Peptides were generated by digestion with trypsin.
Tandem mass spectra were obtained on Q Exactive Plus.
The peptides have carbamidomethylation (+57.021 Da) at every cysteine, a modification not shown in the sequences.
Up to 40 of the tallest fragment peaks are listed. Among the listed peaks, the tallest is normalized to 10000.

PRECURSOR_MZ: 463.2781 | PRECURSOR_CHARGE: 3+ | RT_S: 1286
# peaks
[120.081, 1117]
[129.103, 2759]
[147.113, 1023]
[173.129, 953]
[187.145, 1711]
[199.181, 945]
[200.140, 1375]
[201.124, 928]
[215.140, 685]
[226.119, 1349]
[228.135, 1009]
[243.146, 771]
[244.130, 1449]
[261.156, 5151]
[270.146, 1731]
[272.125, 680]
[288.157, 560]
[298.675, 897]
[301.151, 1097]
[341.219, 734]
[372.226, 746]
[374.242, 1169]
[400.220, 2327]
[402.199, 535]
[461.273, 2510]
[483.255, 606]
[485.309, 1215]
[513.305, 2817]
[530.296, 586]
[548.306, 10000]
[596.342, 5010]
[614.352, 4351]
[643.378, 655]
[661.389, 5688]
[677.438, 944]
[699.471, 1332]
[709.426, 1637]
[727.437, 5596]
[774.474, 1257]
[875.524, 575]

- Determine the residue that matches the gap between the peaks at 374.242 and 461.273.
  Gap of 87.031 observed, consistent with residue mass 87.032 for serine (S).

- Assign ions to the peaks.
  - 147.113: y1
- 261.156: y2
- 374.242: y3
- 461.273: y4
- 548.306: y5
- 661.389: y6
- 774.474: y7
- 875.524: y8
- 301.151: b3
- 400.220: b4
- 513.305: b5
- 614.352: b6
- 727.437: b7
- 129.103: y1-H2O
- 243.146: y2-H2O
- 244.130: y2-NH3
- 530.296: y5-H2O
- 643.378: y6-H2O
- 596.342: b6-H2O
- 298.675: b6-H2O²⁺
- 709.426: b7-H2O
- 372.226: a4
- 485.309: a5
- 173.129: int(LS-CO)
- 187.145: int(LT-CO)
- 200.140: int(IN-CO)
- 201.124: int(LS)
- 215.140: int(LT)
- 228.135: int(IN)
- 270.146: int(LSS-H2O)
- 272.125: int(GDV)
- 288.157: int(LSS)
- 402.199: int(SSIN)

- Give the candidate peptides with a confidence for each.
  KGDVLTLLSSINK (confidence 0.99)

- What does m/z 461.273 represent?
  Peak m/z 461.273 -> y4: the last 4 residues (SINK), charge 1+.

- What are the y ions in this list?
  y1, y2, y3, y4, y5, y6, y7 and y8.

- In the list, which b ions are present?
  b3, b4, b5, b6 and b7.